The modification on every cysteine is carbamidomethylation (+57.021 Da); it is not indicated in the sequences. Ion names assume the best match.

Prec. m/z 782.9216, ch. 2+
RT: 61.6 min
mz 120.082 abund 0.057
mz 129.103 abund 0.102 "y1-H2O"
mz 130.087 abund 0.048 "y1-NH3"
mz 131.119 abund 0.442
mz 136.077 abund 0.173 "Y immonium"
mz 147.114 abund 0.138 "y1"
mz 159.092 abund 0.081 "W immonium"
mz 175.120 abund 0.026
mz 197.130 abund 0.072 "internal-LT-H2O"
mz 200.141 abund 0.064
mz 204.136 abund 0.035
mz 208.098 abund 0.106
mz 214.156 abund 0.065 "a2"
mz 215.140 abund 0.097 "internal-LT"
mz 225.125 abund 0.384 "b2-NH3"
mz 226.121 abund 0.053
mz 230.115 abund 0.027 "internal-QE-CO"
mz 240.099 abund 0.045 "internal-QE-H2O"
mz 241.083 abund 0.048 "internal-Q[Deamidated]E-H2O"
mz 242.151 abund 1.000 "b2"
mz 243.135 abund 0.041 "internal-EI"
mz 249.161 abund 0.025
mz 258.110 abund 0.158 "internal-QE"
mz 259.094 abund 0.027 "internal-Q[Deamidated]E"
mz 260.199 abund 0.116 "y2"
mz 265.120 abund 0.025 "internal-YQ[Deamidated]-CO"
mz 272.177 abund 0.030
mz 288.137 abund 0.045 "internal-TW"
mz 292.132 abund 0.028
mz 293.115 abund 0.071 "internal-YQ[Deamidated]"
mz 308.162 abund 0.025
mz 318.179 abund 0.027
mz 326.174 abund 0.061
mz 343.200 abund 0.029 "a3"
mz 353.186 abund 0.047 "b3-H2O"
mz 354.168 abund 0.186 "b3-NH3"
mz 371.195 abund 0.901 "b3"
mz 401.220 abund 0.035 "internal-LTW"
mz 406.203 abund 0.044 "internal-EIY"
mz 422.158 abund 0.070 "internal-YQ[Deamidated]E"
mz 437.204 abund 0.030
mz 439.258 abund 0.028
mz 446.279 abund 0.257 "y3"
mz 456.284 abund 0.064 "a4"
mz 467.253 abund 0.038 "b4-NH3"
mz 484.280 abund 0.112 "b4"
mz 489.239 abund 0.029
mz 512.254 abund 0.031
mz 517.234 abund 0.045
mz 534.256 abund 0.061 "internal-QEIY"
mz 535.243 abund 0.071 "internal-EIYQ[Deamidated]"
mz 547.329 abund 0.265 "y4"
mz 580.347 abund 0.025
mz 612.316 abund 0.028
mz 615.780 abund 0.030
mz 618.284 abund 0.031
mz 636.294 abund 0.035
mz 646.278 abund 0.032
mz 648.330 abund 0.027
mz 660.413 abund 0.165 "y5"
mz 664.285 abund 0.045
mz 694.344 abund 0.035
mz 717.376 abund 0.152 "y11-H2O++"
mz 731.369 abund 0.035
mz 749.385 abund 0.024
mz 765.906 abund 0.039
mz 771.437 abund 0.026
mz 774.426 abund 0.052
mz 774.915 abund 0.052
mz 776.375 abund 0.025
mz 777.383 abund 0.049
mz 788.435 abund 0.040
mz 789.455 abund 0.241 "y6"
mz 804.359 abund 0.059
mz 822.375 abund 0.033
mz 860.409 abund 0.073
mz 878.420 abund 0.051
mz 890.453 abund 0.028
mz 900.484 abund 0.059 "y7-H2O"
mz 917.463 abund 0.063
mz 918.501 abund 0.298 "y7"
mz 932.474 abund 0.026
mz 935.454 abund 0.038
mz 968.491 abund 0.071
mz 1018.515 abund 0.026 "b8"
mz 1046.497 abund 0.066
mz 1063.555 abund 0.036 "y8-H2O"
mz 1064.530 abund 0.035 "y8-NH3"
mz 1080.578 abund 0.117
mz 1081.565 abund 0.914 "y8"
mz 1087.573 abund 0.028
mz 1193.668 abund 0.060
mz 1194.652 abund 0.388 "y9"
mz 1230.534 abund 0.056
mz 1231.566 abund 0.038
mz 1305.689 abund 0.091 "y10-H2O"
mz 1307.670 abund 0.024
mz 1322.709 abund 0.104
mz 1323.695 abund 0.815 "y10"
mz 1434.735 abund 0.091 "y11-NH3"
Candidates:
1) LQEIYQ[Deamidated]ELTWLK - 99%
Chemical formula: C74H113N15O22; Monoisotopic mass: 1563.8185 Da; Error: +6.5 ppm; Bonds covered: 10 of 11; From protein: CD209 antigen (CD209, Q9NNX6); Position in protein: 143-154; Species: Homo sapiens; Precursor neutral mass: 1563.829 Da

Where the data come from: Source organism: Homo sapiens. Proteins were digested with trypsin. Spectra were acquired by HCD fragmentation.